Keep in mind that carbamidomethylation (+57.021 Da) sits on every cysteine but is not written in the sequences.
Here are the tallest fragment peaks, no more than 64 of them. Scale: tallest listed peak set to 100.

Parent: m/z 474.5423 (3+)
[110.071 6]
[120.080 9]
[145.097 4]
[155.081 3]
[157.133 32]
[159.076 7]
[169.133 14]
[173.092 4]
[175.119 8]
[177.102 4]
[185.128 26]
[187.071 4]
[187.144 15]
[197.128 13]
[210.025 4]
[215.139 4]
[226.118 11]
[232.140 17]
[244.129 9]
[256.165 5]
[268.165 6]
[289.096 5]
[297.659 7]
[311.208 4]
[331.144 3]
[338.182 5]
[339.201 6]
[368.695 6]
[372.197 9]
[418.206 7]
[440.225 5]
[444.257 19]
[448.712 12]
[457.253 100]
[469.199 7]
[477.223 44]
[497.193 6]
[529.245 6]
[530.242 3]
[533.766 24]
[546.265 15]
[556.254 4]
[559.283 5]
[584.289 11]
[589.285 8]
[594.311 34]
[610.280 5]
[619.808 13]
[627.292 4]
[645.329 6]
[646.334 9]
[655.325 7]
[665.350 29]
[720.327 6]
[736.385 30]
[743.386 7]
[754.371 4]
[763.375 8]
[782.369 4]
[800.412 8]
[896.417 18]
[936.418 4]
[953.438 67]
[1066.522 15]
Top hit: QLSDEEMNHYR, probability 0.90
Monoisotopic mass: 1420.6041 Da | Mass error: +0.7 ppm | From protein: Haloalkane dehalogenase 3 (dhaA, P9WMR9) | Protein's organism: Mycobacterium tuberculosis | Residues whose order the peaks leave open: Q1-E6, N8-H9
Peak assignments:
110.071 immonium H
175.119 y1
338.182 y2
589.285 y4
720.327 y5
Apparently also in the isolation window: IAATLGCAAHPQGR/3 at m/z 474.91, with b2 185.128, y2 232.140, b3 256.165, y4 457.253, y5 594.311, y6 665.350, y7 736.385, y8 896.417, y9 953.438, y10 1066.522

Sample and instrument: The sample under study is from Mycobacterium tuberculosis H37Rv. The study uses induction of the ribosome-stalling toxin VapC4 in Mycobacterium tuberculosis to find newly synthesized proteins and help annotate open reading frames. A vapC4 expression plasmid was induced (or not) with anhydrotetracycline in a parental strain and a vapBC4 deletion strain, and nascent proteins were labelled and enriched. The digesting enzyme was trypsin. Measurements were performed with Orbitrap Eclipse as the instrument.